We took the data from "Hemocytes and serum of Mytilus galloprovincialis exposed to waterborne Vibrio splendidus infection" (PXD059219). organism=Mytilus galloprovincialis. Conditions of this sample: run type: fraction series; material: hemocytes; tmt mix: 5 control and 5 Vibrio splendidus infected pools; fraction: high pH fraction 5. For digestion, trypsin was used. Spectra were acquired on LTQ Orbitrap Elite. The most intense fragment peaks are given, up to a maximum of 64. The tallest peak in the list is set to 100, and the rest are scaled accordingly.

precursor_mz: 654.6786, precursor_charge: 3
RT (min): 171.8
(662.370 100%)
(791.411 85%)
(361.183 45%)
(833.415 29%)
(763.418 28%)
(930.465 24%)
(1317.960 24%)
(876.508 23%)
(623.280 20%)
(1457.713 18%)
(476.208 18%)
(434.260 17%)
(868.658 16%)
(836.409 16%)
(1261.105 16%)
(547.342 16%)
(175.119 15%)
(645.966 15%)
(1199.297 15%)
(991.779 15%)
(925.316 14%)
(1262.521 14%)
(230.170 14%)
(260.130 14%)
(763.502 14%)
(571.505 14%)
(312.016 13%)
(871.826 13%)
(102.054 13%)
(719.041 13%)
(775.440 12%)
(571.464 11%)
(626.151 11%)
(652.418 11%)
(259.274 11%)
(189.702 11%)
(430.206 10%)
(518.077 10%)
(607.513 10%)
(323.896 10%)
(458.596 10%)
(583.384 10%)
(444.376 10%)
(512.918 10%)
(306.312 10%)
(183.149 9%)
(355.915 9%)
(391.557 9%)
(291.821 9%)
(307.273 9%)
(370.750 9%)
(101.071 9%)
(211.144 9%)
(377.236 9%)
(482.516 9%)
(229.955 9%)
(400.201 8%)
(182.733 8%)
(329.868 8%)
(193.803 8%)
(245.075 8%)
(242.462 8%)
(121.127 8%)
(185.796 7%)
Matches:
1) (tmt)-FGLDEIQPPIFN(deam)GER (99%)
Modified residues: a TMT 6/10/11-plex tag on the N-terminus and deamidation on N12; Elemental formula: C87[13C]4H137N20[15N]O27; Calculated monoisotopic mass: 1961.0097 Da; Precursor error: +2.2 ppm; Share of listed intensity explained: 44%; Bonds covered: 11 of 14; Residues the ladder does not order: I6-Q7, P9-I10, G13-E14
Ion assignments: b4 = 662.370 | b5 = 791.411 | y3 = 361.183 | y7 = 833.415 | a5 = 763.418 | y8 = 930.465 | y5 = 623.280 | y4 = 476.208 | b2 = 434.260 | b3 = 547.342 | y1 = 175.119 | intact tag = 230.170 | imm. E = 102.054 | imm. Q = 101.071 | b1 = 377.236